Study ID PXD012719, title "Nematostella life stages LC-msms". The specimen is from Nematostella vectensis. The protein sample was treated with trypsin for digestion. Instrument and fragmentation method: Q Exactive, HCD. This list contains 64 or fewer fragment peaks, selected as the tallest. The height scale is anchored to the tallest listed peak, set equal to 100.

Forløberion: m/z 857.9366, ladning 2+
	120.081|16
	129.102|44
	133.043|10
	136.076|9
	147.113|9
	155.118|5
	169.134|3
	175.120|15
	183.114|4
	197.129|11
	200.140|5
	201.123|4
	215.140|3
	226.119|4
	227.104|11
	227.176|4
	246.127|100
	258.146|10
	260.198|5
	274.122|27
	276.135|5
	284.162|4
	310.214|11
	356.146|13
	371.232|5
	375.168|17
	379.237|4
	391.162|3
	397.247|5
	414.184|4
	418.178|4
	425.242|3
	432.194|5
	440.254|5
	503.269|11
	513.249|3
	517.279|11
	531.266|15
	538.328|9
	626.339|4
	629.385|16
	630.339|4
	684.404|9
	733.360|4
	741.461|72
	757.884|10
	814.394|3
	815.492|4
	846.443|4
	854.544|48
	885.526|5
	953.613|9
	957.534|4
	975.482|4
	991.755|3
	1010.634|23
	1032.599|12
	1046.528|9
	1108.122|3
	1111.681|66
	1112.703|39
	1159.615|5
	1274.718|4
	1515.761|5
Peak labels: [(147.113, "y1 +K"), (517.279, "y4 +PSW"), (733.360, "y6 +SE"), (846.443, "y7 +L"), (975.482, "y8 +E"), (1046.528, "y9 +A"), (1159.615, "y10 +L"), (757.884, "y13^2 +PEE"), (201.123, "b2 +IS"), (129.102, "y1-H2O"), (183.114, "b2-H2O")]
First choice: ISPEELAELSEPSWK (prob. 0.90)
Mods: none
Formula: C77H119N17O27
Monoisotopic mass: 1713.8461 Da
Precursor error: +7.3 ppm
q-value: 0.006
Observed mass: 1713.859 Da
Order taken from the database: I1-S2, P3-E5, S10-E11, P12-W14